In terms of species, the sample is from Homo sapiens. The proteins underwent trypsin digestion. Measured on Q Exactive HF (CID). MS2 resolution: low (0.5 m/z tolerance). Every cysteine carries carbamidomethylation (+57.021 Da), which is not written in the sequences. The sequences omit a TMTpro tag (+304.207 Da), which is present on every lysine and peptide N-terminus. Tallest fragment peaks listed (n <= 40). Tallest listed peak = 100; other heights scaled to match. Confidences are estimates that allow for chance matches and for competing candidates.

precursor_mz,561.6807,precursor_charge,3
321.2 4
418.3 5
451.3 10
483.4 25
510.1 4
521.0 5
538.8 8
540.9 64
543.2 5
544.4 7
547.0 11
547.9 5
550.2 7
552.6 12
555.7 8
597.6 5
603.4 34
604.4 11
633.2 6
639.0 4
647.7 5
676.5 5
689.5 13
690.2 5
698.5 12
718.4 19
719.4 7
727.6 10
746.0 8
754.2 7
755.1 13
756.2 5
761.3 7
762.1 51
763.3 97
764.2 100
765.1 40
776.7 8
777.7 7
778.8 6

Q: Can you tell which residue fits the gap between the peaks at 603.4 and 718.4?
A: Gap of 115.0 observed, consistent with residue mass 115.0 for aspartate (D).

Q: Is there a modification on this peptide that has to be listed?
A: No modification to report.

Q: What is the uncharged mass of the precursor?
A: 1682.020 Da, the result of (m/z minus 1.00728) times 3.

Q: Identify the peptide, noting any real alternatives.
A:
  IKDDLTTIR [0.99]

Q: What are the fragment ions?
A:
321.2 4 [?]
418.3 5 [b1]
451.3 10 [?]
483.4 25 [b3^2+]
510.1 4 [?]
521.0 5 [?]
538.8 8 [?]
540.9 64 [b4^2+]
543.2 5 [?]
544.4 7 [?]
547.0 11 [?]
547.9 5 [?]
550.2 7 [?]
552.6 12 [?]
555.7 8 [?]
597.6 5 [b5^2+]
603.4 34 [y5]
604.4 11 [y5 isotope]
633.2 6 [?]
639.0 4 [?]
647.7 5 [?]
676.5 5 [?]
689.5 13 [b7-H2O^2+]
690.2 5 [?]
698.5 12 [b7^2+]
718.4 19 [y6]
719.4 7 [y6 isotope]
727.6 10 [?]
746.0 8 [b8-H2O^2+]
754.2 7 [?]
755.1 13 [b8^2+]
756.2 5 [?]
761.3 7 [?]
762.1 51 [?]
763.3 97 [?]
764.2 100 [?]
765.1 40 [?]
776.7 8 [?]
777.7 7 [?]
778.8 6 [?]

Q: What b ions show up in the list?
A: b1, b3, b4, b5, b7 and b8.

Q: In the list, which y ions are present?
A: y5 and y6.

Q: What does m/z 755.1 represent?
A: The ion observed at m/z 755.1 is b8^2+. It represents the first 8 residues (IKDDLTTI), charge 2+.